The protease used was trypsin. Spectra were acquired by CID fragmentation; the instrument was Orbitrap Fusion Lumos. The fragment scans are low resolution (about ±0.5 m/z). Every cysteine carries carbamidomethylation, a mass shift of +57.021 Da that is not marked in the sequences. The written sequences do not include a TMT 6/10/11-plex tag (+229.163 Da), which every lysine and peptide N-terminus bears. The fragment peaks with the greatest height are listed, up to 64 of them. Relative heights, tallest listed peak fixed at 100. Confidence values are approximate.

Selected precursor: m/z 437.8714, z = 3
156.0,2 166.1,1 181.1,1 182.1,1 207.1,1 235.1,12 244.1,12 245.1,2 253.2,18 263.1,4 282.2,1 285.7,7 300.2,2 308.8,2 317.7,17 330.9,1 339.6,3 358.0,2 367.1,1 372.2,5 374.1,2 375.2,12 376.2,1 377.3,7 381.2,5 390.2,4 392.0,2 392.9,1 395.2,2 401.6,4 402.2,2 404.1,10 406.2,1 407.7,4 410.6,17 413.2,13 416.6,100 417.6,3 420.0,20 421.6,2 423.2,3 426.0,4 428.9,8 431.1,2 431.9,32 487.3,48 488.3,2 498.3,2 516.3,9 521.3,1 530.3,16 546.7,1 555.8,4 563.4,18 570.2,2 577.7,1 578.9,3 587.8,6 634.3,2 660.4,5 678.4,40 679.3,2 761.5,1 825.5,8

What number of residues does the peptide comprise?
Residues: 9.

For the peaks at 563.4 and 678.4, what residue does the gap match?
The gap is 115.0, which matches aspartate (D), residue mass 115.0.

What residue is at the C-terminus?
Histidine, i.e. H.

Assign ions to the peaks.
156.0	y1+ +H
253.2	y2+ +P
390.2	y3+ +H
487.3	y4+ +P
244.1	y4++
317.7	y5++ +M(ox)
375.2	y6++ +D
377.3	b1+ +F
563.4	b3+ +GE
678.4	b4+ +D
339.6	b4++
825.5	b5+ +M(ox)
413.2	b5++
530.3	b7++ +PH
578.9	b8++ +P
235.1	y2-H2O+
372.2	y3-H2O+
660.4	b4-H2O+
404.1	b5-H2O++
431.9	prec-H2O+++
488.3	y4+ M+1
679.3	b4+ M+1

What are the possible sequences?
- FGEDM(ox)PHPH - confident, 99%

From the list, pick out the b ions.
b1, b3, b4, b5, b7 and b8.

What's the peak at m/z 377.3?
The peak at m/z 377.3 is b1+: the first residue (F), charge 1+.

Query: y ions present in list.
y1, y2, y3, y4, y5 and y6.